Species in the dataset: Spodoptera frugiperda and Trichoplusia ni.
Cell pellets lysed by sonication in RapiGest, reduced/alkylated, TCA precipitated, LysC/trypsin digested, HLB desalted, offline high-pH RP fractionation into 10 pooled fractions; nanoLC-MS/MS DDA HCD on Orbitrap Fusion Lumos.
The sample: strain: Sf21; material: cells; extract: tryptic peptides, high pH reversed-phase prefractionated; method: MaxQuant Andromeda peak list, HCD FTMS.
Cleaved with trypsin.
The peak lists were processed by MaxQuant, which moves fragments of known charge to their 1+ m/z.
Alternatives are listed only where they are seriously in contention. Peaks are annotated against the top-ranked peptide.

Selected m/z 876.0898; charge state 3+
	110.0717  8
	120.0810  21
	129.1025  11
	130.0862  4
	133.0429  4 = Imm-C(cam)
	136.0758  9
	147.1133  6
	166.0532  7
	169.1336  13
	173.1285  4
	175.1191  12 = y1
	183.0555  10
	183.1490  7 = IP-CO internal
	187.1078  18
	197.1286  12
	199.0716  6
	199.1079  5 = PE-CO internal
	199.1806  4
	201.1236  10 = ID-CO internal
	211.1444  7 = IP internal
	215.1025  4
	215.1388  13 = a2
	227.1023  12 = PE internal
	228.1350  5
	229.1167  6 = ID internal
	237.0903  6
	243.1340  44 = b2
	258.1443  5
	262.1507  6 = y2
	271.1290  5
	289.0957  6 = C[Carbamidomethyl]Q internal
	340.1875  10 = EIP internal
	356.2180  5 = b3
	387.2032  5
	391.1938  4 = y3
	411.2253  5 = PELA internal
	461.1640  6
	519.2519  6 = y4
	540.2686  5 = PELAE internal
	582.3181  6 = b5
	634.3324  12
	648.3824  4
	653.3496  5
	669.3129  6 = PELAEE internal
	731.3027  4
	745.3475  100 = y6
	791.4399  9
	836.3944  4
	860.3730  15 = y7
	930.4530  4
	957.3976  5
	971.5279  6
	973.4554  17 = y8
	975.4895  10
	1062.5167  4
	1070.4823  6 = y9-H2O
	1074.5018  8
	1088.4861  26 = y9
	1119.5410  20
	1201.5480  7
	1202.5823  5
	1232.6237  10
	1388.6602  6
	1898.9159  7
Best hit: IEIPELAEEC[Carbamidomethyl]QLIDLDPEQESR (near certain)
Molecular formula: C111H180N28O43S
Mass error: -0.2 ppm
Intensity explained: 53%
Measured neutral mass: 2625.248 Da
Order taken from the database: I1-E2, P4-E5, L6-I13, P17-E18